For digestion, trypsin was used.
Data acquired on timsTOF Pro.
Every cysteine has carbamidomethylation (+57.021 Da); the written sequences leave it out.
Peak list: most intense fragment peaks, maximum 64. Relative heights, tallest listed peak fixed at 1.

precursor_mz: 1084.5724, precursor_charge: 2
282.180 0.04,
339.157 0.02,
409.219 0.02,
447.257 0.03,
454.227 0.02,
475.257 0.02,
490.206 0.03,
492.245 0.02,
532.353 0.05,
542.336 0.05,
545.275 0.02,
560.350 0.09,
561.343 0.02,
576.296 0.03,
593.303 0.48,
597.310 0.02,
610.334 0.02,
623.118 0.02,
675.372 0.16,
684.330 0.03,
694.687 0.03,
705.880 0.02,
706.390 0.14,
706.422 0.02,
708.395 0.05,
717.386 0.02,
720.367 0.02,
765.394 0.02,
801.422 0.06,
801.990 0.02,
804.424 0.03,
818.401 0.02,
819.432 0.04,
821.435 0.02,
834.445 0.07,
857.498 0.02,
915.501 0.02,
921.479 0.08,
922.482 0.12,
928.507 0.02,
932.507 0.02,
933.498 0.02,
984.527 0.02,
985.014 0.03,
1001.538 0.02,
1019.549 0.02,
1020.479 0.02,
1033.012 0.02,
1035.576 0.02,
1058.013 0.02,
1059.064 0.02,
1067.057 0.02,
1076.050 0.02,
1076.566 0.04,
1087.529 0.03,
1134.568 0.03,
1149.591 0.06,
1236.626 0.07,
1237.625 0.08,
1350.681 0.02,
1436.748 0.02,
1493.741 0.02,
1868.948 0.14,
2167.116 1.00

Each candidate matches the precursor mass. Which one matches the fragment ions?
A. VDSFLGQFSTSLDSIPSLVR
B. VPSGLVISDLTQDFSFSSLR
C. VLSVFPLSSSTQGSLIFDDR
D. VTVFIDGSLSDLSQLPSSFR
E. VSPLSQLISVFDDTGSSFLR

VTVFIDGSLSDLSQLPSSFR, listed as D. Matched fragment ions of the b and y series: 0 for A, 0 for B, 2 for C, 17 for D and 0 for E.

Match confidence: high, 99%
Annotation:
y3 +SFR	409.22
y5 +PS	593.30
y6 +L	706.39
y7 +Q	834.45
y8 +S	921.48
y10 +DL	1149.59
y11 +S	1236.63
y13 +SL	1436.75
y14 +G	1493.74
y17 +FID	1868.95
b4	447.26
b5 +I	560.35
b6 +D	675.37
b8 +GS	819.43
b9 +L	932.51
b10 +S	1019.55
b11 +D	1134.57
b3-H2O	282.18
b5-H2O	542.34
b8-H2O	801.42
b10-H2O	1001.54
a5	532.35
precursor-NH3 2+	1076.05
internal-VFID	475.26
y11 iso1	1237.63